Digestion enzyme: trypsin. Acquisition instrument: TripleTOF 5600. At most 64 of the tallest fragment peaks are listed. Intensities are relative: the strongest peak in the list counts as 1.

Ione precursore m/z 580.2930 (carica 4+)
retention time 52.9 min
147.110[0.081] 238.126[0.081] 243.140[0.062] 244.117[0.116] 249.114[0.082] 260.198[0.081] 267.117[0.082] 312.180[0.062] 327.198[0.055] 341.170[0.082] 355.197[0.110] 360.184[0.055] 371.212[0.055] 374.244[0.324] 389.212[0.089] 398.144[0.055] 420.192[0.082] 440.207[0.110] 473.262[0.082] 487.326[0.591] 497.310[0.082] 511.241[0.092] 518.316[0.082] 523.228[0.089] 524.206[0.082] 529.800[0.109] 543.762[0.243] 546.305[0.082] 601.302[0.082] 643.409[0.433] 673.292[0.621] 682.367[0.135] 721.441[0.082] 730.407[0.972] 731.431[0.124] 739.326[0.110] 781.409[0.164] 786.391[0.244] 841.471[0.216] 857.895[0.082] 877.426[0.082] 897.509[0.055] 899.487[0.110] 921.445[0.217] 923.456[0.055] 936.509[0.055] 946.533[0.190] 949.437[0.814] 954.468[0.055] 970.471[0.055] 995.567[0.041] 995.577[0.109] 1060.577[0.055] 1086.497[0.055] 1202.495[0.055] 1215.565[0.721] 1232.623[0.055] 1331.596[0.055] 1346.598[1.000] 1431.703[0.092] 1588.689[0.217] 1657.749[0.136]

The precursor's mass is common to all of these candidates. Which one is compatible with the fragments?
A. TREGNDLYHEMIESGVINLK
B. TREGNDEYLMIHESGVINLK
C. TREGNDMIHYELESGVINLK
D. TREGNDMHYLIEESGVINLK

A, that is, TREGNDLYHEMIESGVINLK.

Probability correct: 99%
Annotated peaks:
| m/z | ion |
|---|---|
| 147.110 | y1 |
| 260.198 | y2 |
| 374.244 | y3 |
| 487.326 | y4 |
| 543.762 | b9^2+ |
| 643.409 | y6 |
| 673.292 | b6 |
| 841.471 | y8-H2O |
| 921.445 | a8 |
| 949.437 | b8 |
| 1086.497 | b9 |
| 1346.598 | b11 |
| 1588.689 | b13 |
| 1657.749 | b14-H2O |